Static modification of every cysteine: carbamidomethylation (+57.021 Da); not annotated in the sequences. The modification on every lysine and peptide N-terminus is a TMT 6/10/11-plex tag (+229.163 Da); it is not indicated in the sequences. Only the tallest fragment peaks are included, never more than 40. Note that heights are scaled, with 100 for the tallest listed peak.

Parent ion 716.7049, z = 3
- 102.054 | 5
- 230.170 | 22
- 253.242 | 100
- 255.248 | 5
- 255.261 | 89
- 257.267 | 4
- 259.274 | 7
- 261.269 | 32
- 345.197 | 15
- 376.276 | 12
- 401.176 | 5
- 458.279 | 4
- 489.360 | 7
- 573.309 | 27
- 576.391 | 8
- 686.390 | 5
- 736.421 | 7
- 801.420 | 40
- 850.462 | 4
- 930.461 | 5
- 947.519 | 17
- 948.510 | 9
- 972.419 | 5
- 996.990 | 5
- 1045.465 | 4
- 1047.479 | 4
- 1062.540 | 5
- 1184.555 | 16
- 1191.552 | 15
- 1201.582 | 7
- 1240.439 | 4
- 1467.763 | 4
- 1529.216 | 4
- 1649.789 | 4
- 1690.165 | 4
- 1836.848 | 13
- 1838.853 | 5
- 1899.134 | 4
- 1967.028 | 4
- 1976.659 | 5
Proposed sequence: DIDLDERDPNCSLK [0.99]
PTMs: only the fixed ones
Fragment annotation:
- 102.054 | 5 <imm(E)>
- 230.170 | 22 <whole tag>
- 253.242 | 100 <?>
- 255.248 | 5 <?>
- 255.261 | 89 <?>
- 257.267 | 4 <?>
- 259.274 | 7 <?>
- 261.269 | 32 <?>
- 345.197 | 15 <b1>
- 376.276 | 12 <y1>
- 401.176 | 5 <internal-DER>
- 458.279 | 4 <b2>
- 489.360 | 7 <y2>
- 573.309 | 27 <b3>
- 576.391 | 8 <y3>
- 686.390 | 5 <b4>
- 736.421 | 7 <y4>
- 801.420 | 40 <b5>
- 850.462 | 4 <y5>
- 930.461 | 5 <b6>
- 947.519 | 17 <y6>
- 948.510 | 9 <?>
- 972.419 | 5 <?>
- 996.990 | 5 <?>
- 1045.465 | 4 <?>
- 1047.479 | 4 <?>
- 1062.540 | 5 <y7>
- 1184.555 | 16 <b8-NH3>
- 1191.552 | 15 <?>
- 1201.582 | 7 <b8>
- 1240.439 | 4 <?>
- 1467.763 | 4 <?>
- 1529.216 | 4 <?>
- 1649.789 | 4 <?>
- 1690.165 | 4 <?>
- 1836.848 | 13 <?>
- 1838.853 | 5 <?>
- 1899.134 | 4 <?>
- 1967.028 | 4 <?>
- 1976.659 | 5 <?>

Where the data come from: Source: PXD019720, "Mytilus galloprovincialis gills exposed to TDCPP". Sample: Mytilus galloprovincialis. Proteins were digested with trypsin. The mass spectrometer was LTQ Orbitrap Elite.